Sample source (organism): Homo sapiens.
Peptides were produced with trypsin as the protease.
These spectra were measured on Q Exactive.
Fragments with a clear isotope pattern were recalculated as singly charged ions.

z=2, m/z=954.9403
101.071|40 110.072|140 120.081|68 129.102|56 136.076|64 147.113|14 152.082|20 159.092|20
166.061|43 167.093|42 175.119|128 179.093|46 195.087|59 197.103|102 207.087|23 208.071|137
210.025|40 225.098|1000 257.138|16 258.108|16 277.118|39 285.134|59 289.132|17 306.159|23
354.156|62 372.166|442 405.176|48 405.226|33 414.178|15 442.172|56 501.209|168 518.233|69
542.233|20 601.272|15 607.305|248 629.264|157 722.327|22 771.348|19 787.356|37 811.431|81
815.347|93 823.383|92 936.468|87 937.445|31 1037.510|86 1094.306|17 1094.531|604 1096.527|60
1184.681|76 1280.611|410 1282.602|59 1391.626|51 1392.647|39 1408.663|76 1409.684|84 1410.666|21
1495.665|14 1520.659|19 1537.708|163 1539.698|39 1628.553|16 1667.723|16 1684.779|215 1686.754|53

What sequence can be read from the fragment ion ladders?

Given a precursor m/z of 954.9403 and a charge of 2+, the neutral mass equals 1907.866 Da.

y ladder, read from the C-terminal end, beginning with water plus a proton (19.018):
y1 175.119: +156.101 = R
y2 306.159: +131.040 = M
y3 405.226: +99.067 = V
y5 607.305: +202.079 = a mass that would fit A + M, or T + T
y6 722.327: +115.022 = D
y7 823.383: +101.056 = T
y8 936.468: +113.085 = L/I
y9 1037.510: +101.042 = T
y10 1094.531: +57.021 = G
y11 1280.611: +186.080 = W
y12 1408.663: +128.052 = Q
y13 1537.708: +129.045 = E
y14 1684.779: +147.071 = F
The gap from the last y ion to the whole peptide (MH+) is 224.09, which corresponds to a mass that would fit H + S

For the b series, read from the N-terminus and start from a proton (1.007):
b2 225.098: +224.091 = a mass that would fit H + S
b3 372.166: +147.068 = F
b4 501.209: +129.043 = E
b5 629.264: +128.055 = Q
b6 815.347: +186.083 = W

From these steps alone: (224.091 Da)FEQWGTLTD(202.079 Da)VMR. Each L may be isoleucine.

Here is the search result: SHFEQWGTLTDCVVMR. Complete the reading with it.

224.091 = SH (calculated 224.091)
202.079 = CV (calculated 202.078)
Calculated mass 1907.866 Da; observed 1907.866 Da.

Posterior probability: 99%
Fragment matches:
- 101.071: immonium Q
- 110.072: immonium H
- 120.081: immonium F
- 159.092: immonium W
- 175.119: y(1)
- 197.103: a(2)
- 207.087: b(2)-H2O
- 225.098: b(2)
- 257.138: int HF-CO
- 258.108: int EQ
- 277.118: int FE
- 285.134: int HF
- 289.132: y(2)-NH3
- 306.159: y(2)
- 354.156: b(3)-H2O
- 372.166: b(3)
- 405.176: int FEQ
- 405.226: y(3)
- 414.178: int HFE
- 501.209: b(4)
- 542.233: int HFEQ
- 601.272: a(5)
- 607.305: y(5)
- 629.264: b(5)
- 722.327: y(6)
- 787.356: a(6)
- 815.347: b(6)
- 823.383: y(7)
- 936.468: y(8)
- 1037.510: y(9)
- 1094.531: y(10)
- 1280.611: y(11)
- 1408.663: y(12)
- 1537.708: y(13)
- 1684.779: y(14)